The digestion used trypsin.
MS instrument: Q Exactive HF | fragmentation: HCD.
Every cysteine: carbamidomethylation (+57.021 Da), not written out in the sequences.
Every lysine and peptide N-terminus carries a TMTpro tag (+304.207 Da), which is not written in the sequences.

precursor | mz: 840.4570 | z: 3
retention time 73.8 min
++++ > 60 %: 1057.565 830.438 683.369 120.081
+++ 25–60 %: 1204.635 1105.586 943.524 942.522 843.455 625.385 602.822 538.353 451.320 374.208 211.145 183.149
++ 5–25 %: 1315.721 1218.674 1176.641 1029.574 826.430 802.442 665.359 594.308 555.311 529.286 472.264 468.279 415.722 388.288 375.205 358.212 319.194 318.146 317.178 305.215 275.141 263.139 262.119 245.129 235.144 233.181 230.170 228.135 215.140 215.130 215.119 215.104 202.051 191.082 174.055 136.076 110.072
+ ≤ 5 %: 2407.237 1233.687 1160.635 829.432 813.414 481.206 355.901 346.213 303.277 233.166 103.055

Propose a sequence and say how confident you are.
YSQFINFPIYVW[Dioxidation]SSK
Conf.: highly likely, 90%

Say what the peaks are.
{"immonium F": 120.081, "b4": 830.438, "b3": 683.369, "b6": 1057.565, "y3": 625.385, "y1": 451.320, "y4": 843.455, "b5": 943.524, "int(PI-CO)": 183.149, "y2": 538.353, "b7": 1204.635, "int(PI)": 211.145, "y5": 942.522, "y6": 1105.586, "int(PIY)": 374.208, "immonium Y": 136.076, "y8": 1315.721, "int(YV-CO)": 235.144, "b1": 468.279, "int(FIN)": 375.205, "a7": 1176.641, "int(IN)": 228.135, "b2": 555.311, "a4": 802.442, "y4-NH3": 826.430, "b3-H2O": 665.359, "cleaved tag": 305.215, "int(YV)": 263.139, "int(FP)": 245.129, "y7": 1218.674, "int(NF)": 262.119, "int(FPI)": 358.212, "int(VW[Dioxidation])": 318.146, "a6": 1029.574, "b4-NH3": 813.414, "int(YVW[Dioxidation])": 481.206}